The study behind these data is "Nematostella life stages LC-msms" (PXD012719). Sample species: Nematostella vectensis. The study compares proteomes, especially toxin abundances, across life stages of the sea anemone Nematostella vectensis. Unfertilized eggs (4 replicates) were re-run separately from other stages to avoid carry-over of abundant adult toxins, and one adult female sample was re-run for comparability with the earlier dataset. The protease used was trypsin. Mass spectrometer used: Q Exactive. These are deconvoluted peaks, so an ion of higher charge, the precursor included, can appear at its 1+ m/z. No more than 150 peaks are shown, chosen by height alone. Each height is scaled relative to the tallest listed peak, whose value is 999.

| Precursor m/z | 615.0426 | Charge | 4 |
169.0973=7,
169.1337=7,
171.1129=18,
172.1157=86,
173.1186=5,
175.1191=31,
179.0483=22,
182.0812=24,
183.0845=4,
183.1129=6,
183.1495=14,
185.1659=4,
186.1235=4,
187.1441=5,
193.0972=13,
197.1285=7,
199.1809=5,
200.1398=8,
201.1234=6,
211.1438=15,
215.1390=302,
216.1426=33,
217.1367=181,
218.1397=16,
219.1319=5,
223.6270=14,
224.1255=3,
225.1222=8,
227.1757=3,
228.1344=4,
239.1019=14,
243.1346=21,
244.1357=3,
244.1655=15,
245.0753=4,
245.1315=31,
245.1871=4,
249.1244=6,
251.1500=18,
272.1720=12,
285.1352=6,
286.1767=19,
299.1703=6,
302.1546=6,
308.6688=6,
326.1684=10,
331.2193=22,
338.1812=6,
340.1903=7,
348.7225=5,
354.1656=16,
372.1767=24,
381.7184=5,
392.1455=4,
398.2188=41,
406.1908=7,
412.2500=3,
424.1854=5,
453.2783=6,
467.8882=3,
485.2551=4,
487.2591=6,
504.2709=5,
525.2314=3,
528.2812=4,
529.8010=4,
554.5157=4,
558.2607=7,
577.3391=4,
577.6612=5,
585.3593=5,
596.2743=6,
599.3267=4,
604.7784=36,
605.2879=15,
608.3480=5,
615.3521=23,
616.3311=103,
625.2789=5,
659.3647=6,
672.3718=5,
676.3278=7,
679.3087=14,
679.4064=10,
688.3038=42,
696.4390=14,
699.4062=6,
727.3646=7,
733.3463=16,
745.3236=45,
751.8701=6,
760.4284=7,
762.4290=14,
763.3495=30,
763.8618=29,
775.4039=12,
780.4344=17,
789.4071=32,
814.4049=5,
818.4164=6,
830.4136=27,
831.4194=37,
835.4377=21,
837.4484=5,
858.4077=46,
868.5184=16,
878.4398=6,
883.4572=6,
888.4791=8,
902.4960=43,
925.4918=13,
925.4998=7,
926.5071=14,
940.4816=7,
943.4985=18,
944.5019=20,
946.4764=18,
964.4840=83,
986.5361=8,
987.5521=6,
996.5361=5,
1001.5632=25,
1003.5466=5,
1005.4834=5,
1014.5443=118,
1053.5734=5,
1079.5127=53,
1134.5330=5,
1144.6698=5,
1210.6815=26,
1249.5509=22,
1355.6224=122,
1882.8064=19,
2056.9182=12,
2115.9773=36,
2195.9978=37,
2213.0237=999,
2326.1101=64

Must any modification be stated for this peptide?
No, nothing to report.

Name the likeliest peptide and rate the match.
* MLPFRGDDGIFEDEFIEDRR (secure, 99%)

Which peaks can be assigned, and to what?
mz,ion
171.1129,int GI
175.1191,y1
183.1495,int LP-CO
211.1438,int LP
215.1390,int IE-CO
216.1426,int IE-CO M+1
217.1367,a2
218.1397,a2 M+1
223.6270,y3++
225.1222,int IE-H2O
243.1346,int IE
244.1357,int IE M+1
245.0753,int ED
245.1315,b2
331.2193,y2
392.1455,int FED
558.2607,y4-NH3
604.7784,y9++
688.3038,int PFRGDD
818.4164,y6-NH3
835.4377,y6
946.4764,y7-H2O
964.4840,y7
1079.5127,y8
1355.6224,y10
2115.9773,y17
2195.9978,y18-NH3
2213.0237,y18
2326.1101,y19

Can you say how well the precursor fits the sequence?
Error in ppm: -0.7 (calculated m/z 615.0430).

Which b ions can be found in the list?
b2.

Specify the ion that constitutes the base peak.
The m/z 2213.0237 peak is y18, meaning the last 18 residues (PFRGDDGIFEDEFIEDRR), charge 1+.